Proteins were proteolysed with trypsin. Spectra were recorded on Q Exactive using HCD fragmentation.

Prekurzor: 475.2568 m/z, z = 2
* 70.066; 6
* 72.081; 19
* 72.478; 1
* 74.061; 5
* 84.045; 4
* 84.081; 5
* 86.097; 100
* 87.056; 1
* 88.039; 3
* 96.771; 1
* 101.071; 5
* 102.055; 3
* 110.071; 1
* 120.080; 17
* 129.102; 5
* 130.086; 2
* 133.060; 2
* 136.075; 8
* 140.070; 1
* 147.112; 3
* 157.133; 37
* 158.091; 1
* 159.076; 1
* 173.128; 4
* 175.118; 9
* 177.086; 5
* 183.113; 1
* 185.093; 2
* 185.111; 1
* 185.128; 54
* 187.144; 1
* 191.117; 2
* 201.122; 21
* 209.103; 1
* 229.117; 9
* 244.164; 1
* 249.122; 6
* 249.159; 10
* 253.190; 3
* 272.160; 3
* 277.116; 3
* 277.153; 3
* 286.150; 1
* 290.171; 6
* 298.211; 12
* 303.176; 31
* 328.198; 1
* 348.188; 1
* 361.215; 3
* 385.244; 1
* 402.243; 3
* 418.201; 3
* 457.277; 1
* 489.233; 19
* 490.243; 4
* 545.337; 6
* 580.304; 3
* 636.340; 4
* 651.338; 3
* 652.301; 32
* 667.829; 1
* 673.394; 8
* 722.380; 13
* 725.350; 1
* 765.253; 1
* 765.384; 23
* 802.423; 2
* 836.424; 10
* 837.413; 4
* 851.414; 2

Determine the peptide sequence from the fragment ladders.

The precursor m/z of 475.2568 at charge 2+ translates to a neutral mass of 948.499 Da.

Starting from water plus a proton (19.018), the y series reads from the C-terminus:
y1 175.118: +156.100 = R
y2 303.176: +128.058 = Q
y3 418.201: +115.025 = D
y5 652.301: +234.100 = a gap that may be A + Y, or F + S, or H + P (this step gives no order)
y6 765.384: +113.083 = L/I
y7 836.424: +71.040 = A
Difference between MH+ and the last y ion: 113.08 = L/I

b ions, from the N-terminus, starting at a proton (1.007):
b2 185.128: +184.121 = a gap that may be A + L/I (this step gives no order)
b3 298.211: +113.083 = L/I

These steps get as far as LAL<gap 234.100>DQR, leaving the gaps open. Leu and Ile weigh the same, so both are written L.

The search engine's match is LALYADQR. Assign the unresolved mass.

- YA: calculated 234.100, observed 234.100
Peptide mass: 948.503 Da (calculated).

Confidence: 0.99
Interpreted peaks: 86.097 [imm. L/I] | 185.128 [b2] | 157.133 [a2] | 652.301 [y5] | 303.176 [y2] | 765.384 [y6] | 298.211 [b3] | 249.159 [internal LY-CO] | 836.424 [y7] | 175.118 [y1] | 136.075 [imm. Y] | 101.071 [imm. Q] | 84.045 [imm. Q-NH3] | 418.201 [y3] | 277.153 [internal LY] | 88.039 [imm. D] | 158.091 [y1-NH3] | 286.150 [y2-NH3] | 348.188 [internal ALY]